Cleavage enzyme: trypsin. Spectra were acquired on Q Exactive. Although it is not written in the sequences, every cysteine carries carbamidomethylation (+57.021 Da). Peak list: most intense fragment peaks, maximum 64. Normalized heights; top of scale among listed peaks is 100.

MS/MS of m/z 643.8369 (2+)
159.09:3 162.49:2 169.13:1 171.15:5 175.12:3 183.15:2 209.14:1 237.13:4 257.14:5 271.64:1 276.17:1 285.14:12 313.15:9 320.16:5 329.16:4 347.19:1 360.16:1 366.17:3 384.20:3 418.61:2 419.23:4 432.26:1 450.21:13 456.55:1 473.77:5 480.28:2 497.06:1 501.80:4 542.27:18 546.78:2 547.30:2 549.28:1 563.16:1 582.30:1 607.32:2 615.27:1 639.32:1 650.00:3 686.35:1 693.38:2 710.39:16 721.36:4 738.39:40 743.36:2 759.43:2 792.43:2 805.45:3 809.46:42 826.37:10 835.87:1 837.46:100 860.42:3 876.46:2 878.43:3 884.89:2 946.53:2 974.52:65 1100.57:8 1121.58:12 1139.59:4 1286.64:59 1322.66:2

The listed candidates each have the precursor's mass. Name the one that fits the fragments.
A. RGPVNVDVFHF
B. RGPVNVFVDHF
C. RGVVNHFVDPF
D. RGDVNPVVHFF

D: RGDVNPVVHFF.

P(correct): 99%
Assignments:
313.15 y2+
450.21 y3+
549.28 y4+
329.16 b3+
542.27 b5+
271.64 b5++
639.32 b6+
320.16 b6++
738.39 b7+
837.46 b8+
419.23 b8++
974.52 b9+
1121.58 b10+
721.36 b7-NH3+
710.39 a7+
809.46 a8+
946.53 a9+
209.14 internal VH-CO
237.13 internal VH
257.14 internal HF-CO
285.14 internal HF
384.20 internal VHF